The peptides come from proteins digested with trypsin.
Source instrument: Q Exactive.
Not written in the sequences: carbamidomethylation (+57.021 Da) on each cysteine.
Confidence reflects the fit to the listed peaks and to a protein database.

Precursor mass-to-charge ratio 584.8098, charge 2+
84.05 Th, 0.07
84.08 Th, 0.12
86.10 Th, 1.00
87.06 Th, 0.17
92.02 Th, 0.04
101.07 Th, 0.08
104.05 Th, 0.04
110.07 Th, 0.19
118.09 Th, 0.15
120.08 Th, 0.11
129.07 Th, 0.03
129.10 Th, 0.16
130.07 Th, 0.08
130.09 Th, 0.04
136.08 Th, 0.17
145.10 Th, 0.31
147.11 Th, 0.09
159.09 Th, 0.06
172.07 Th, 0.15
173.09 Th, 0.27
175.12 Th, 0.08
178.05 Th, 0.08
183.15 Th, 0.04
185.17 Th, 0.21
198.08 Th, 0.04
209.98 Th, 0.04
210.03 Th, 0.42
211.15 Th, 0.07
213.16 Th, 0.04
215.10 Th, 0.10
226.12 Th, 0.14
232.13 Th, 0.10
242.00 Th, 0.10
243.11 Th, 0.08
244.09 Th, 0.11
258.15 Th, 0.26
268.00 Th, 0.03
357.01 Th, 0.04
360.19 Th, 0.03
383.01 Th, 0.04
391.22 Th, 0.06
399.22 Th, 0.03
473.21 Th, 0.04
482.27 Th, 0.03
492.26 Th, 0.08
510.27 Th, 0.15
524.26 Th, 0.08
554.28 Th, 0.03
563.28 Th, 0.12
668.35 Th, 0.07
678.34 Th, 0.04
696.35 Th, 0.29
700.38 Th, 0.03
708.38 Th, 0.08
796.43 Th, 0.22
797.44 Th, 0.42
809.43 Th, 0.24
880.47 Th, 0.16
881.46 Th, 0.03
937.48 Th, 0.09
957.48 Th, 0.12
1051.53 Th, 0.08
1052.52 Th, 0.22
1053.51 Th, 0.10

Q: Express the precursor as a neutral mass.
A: By the relation M = (m/z − 1.00728) × 2, M is 1167.605 Da.

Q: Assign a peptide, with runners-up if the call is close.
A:
* TALSHWIAGNV, high

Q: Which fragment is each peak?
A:
86.10 → L/I immonium
87.06 → N immonium
101.07 → internal AG-CO
110.07 → H immonium
118.09 → y1
129.07 → internal AG
145.10 → a2
159.09 → W immonium
172.07 → internal GN
173.09 → b2
215.10 → y2-NH3
232.13 → y2
243.11 → internal AGN
360.19 → y4
482.27 → a5
492.26 → b5-H2O
510.27 → b5
524.26 → internal LSHW
678.34 → b6-H2O
696.35 → b6
809.43 → b7
880.47 → b8
1051.53 → b10

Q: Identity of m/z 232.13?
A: It is y2 at m/z 232.13: the last 2 residues (NV), charge 1+.

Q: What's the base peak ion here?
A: m/z 86.10: L/I immonium, the immonium ion of leucine or isoleucine.